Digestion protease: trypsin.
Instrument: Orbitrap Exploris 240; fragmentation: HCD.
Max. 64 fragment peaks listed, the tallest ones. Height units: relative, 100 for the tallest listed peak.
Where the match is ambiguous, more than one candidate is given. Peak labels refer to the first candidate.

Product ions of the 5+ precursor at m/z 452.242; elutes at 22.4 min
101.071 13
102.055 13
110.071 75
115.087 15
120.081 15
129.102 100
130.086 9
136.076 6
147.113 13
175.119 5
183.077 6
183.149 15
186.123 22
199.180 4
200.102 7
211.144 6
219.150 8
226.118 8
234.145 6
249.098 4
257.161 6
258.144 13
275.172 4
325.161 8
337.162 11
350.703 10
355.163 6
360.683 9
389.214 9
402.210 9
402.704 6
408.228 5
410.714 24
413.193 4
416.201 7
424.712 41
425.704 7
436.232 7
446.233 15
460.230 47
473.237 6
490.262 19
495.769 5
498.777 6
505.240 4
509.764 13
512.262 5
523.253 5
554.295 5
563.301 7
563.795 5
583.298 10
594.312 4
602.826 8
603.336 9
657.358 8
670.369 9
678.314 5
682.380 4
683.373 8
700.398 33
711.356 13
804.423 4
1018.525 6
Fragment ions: y1 at 147.113, y2 at 275.172, y3 at 389.214, y4 at 490.262, y6 at 700.398, y6^2 at 350.703, b2 at 200.102, b3 at 337.162, b4 at 436.232, b5 at 583.298, b6 at 711.356, b7^2 at 424.712, b8^2 at 460.230, b9 at 1018.525, b9^2 at 509.764, y1-H2O at 129.102, y1-NH3 at 130.086, y2-H2O at 257.161, y2-NH3 at 258.144, y4-NH3 at 473.237, y6-NH3 at 683.373, y9-H2O^2 at 498.777, y10-NH3^2 at 563.301, b2-NH3 at 183.077, b7-NH3^2 at 416.201, internal PI-CO at 183.149, internal GK at 186.123, internal PI at 211.144, internal PQ at 226.118, internal PQE at 355.163, internal FQH at 413.193, internal QHVF at 512.262, internal PITNQ at 554.295, imm(Q) at 101.071, imm(E) at 102.055, imm(H) at 110.071, imm(F) at 120.081
Putative peptide: AQHVFQHAVPQEGKPITNQK
Match probability: 0.99
PTMs: none; Molecular formula: C100H157N31O29; Calculated monoisotopic mass: 2256.1763 Da; Explained intensity: 75%; Observed mass: 2256.174 Da